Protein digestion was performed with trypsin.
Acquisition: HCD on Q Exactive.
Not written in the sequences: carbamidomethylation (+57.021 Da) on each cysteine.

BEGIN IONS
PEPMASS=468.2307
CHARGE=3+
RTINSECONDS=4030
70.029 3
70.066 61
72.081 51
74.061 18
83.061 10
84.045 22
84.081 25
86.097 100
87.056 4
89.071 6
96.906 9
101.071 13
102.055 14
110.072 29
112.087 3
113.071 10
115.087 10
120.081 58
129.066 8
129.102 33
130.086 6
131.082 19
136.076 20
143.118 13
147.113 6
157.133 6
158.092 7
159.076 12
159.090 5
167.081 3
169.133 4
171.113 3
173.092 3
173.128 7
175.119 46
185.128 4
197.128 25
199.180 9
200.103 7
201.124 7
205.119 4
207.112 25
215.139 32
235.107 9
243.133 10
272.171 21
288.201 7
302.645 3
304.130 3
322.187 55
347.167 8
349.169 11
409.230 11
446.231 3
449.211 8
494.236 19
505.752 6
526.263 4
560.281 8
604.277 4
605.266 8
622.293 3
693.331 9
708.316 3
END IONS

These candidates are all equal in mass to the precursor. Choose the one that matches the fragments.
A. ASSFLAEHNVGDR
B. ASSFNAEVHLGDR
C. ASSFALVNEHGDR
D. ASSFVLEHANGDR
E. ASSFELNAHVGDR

Which one? A, ASSFLAEHNVGDR.

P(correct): 99%
Assignments: 86.097 imm(L/I) | 120.081 imm(F) | 72.081 imm(V) | 175.119 y1 | 110.072 imm(H) | 84.045 imm(E-18) | 131.082 a2 | 102.055 imm(E) | 159.076 b2 | 349.169 y6^2+ | 449.211 y8^2+ | 347.167 y3 | 560.281 y5 | 158.092 y1-17 | 505.752 y9^2+ | 87.056 imm(N) | 446.231 y4 | 112.087 imm(R-17)